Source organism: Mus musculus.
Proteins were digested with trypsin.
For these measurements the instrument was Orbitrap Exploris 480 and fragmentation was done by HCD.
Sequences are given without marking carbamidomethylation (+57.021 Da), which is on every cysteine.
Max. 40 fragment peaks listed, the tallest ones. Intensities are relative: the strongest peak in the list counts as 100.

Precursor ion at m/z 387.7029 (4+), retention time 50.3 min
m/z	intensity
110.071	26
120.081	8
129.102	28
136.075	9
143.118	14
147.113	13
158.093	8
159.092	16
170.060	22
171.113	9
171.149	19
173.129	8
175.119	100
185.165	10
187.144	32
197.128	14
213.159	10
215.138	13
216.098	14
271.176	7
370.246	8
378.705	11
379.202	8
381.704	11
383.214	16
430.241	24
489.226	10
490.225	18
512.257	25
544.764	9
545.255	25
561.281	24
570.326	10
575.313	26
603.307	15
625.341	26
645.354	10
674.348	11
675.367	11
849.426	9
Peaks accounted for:
m/z 175.119: y1
m/z 383.214: y3
m/z 512.257: y4
m/z 625.341: y5
m/z 381.704: y6^2
m/z 849.426: y7
m/z 674.348: y11^2
m/z 570.326: b5
m/z 158.093: y1-NH3
m/z 544.764: y9-H2O^2
m/z 545.255: y9-NH3^2
m/z 173.129: a2
m/z 216.098: int. SQ
m/z 110.071: immonium H
Best candidate: LSQLQESHLEAHR
Estimated confidence: 0.99
Chemical formula: C65H106N22O22; Theoretical neutral mass: 1546.7852 Da; Matched intensity: 43%; Bond coverage: 8 of 12; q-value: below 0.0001; Protein match: Epidermal growth factor receptor substrate 15-like 1 (Eps15l1, Q60902); Taxon: Mus musculus; Measured neutral mass: 1546.782 Da; Stretches of unproven order: L1-S2, Q3-Q5, A11-H12